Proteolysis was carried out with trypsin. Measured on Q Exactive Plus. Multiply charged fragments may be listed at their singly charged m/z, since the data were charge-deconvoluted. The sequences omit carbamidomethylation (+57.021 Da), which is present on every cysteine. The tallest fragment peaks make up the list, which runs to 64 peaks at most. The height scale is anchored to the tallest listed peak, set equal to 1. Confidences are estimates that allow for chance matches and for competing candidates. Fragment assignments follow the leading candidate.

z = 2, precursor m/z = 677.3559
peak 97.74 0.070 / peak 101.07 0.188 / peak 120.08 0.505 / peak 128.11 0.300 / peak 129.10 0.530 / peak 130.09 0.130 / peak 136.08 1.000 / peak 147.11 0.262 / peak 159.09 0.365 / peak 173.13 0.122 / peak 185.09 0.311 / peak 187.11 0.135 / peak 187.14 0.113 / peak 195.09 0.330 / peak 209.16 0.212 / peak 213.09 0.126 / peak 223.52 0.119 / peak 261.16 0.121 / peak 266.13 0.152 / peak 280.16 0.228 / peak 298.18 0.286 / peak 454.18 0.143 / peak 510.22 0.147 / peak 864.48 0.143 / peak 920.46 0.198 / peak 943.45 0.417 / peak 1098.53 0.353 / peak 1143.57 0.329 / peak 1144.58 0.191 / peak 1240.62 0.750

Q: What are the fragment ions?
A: 101.07 = immonium Q, 129.10 = y1-H2O, 130.09 = y1-NH3, 136.08 = immonium Y, 147.11 = y1, 185.09 = PS internal, 261.16 = y2, 280.16 = b3-H2O, 298.18 = b3, 943.45 = y7, 1143.57 = y9, 1240.62 = y10

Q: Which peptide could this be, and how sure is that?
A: IPSLYDYQLNK [99%]

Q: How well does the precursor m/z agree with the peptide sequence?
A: Theoretical m/z 677.3561; mass error -0.3 ppm.